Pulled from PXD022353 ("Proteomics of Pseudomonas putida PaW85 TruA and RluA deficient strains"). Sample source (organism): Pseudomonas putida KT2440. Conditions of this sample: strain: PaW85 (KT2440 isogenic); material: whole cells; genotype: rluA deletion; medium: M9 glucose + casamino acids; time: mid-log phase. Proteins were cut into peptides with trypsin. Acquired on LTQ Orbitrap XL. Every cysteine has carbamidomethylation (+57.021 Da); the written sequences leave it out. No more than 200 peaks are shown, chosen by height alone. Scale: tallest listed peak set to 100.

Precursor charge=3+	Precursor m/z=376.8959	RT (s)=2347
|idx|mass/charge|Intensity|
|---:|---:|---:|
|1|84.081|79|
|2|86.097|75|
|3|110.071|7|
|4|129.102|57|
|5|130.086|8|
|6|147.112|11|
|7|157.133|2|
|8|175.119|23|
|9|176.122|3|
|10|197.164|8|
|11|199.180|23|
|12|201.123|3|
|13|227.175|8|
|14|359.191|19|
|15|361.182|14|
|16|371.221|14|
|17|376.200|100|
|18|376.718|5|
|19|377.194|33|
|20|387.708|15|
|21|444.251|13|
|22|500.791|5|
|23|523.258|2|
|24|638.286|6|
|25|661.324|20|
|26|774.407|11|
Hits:
* KIIIGDKGER (99%)
Mods: none | Formula: C49H89N15O15 | Monoisotopic mass: 1127.6663 Da | Precursor error: -0.3 ppm | Matched intensity: 54% | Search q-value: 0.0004 | From protein: GTPase Era (era, Q88MY4) | Position in protein: 246-255 | Protein's organism: Pseudomonas putida | Measured neutral mass: 1127.666 Da
Peak annotations:
| m/z | ion |
|---|---|
| 175.119 | y1 |
| 361.182 | y3 |
| 661.324 | y6 |
| 774.407 | y7 |
| 387.708 | y7^2 |
| 444.251 | y8^2 |
| 500.791 | y9^2 |
| 371.221 | parent-17^3 |
| 199.180 | int. II-28 |
| 227.175 | int. II |
| 84.081 | immonium K-17 |
| 86.097 | immonium L/I |
| 176.122 | y1+i |